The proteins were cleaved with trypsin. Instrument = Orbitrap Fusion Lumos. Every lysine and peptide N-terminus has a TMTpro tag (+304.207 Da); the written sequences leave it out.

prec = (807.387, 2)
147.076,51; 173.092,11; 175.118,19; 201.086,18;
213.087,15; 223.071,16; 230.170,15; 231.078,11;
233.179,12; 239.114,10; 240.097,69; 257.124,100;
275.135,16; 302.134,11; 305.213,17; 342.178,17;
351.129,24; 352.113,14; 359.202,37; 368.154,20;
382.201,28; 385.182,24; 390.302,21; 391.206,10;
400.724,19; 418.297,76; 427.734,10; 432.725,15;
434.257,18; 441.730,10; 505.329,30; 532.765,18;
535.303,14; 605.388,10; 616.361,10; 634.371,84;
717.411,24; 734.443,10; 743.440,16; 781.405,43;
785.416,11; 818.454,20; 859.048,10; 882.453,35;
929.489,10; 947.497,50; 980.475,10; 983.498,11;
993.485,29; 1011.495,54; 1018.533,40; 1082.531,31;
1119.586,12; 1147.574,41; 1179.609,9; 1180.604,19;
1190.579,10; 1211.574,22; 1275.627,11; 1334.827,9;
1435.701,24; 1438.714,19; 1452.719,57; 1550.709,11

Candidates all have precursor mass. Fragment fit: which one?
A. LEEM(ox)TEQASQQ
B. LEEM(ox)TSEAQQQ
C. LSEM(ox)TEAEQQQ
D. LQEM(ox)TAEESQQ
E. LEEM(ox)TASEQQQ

Candidate C. Series b and y, matched ions: 3 for A, 5 for B, 10 for C, 3 for D and 5 for E.

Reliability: confident, 99%
Annotated peaks: [(147.076, "y1"), (275.135, "y2"), (418.297, "b1"), (505.329, "b2"), (634.371, "b3"), (781.405, "b4"), (882.453, "b5"), (1011.495, "b6"), (1082.531, "b7"), (1211.574, "b8"), (257.124, "y2-18"), (385.182, "y3-18"), (616.361, "b3-18"), (717.411, "b4-64"), (818.454, "b5-64"), (947.497, "b6-64"), (993.485, "b6-18"), (1018.533, "b7-64"), (1147.574, "b8-64"), (1275.627, "b9-64"), (390.302, "a1"), (983.498, "a6"), (302.134, "internal-TEA"), (305.213, "intact tag")]